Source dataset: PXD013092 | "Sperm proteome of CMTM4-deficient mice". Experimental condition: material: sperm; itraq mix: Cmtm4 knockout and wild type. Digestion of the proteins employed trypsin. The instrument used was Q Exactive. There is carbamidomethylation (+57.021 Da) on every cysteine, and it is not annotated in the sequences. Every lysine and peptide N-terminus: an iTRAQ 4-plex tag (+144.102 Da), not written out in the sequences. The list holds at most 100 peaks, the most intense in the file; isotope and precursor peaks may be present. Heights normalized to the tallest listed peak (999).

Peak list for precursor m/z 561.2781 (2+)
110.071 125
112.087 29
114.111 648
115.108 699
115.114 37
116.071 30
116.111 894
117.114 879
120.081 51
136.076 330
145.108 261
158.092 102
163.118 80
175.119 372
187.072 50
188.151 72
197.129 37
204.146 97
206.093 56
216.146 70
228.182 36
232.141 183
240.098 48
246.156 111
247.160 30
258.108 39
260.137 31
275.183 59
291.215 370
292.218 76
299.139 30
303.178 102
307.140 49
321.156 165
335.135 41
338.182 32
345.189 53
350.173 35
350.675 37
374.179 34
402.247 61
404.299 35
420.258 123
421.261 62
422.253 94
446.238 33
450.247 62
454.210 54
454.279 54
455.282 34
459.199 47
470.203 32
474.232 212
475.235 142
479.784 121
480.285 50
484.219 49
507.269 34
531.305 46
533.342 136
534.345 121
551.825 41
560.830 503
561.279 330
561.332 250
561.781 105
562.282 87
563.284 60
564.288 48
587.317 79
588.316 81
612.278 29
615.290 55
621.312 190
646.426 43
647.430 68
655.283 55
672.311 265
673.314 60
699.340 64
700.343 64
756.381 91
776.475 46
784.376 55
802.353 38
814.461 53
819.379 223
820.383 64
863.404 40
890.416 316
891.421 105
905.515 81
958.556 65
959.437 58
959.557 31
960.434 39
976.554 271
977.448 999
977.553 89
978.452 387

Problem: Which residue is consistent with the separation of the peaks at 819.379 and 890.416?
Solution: Between the peaks lies a gap of 71.037, matching alanine (A), for which the residue mass is 71.037.

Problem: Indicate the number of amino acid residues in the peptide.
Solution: Peptide length = 9 residues.

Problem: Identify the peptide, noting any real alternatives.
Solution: SAFGGGYYR
Chance of being right: 99%
Not ruled out: none in contention

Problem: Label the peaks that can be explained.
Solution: 112.09 = R-NH3 immonium; 114.11 = reporter ion; 115.11 = reporter ion; 115.11 = reporter ion; 116.11 = reporter ion; 117.11 = reporter ion; 120.08 = F immonium; 136.08 = Y immonium; 145.11 = whole tag; 158.09 = y1-NH3; 175.12 = y1; 204.15 = a1; 232.14 = b1; 275.18 = a2; 303.18 = b2; 321.16 = y2-NH3; 335.14 = GGGY internal; 338.18 = y2; 422.25 = a3; 450.25 = b3; 484.22 = y3-NH3; 507.27 = b4; 561.28 = precursor^2; 561.78 = precursor^2 iso1; 562.28 = precursor^2 iso2; 615.29 = y5; 621.31 = b6; 655.28 = y6-NH3; 672.31 = y6; 673.31 = y6 iso1; 756.38 = a7; 784.38 = b7; 802.35 = y7-NH3; 819.38 = y7; 820.38 = y7 iso1; 890.42 = y8; 891.42 = y8 iso1

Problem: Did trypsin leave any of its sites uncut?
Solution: The peptide contains none.

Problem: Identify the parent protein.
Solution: Mitochondrial import inner membrane translocase subunit TIM14 (Dnajc19, Q9CQV7), residues 43 to 51.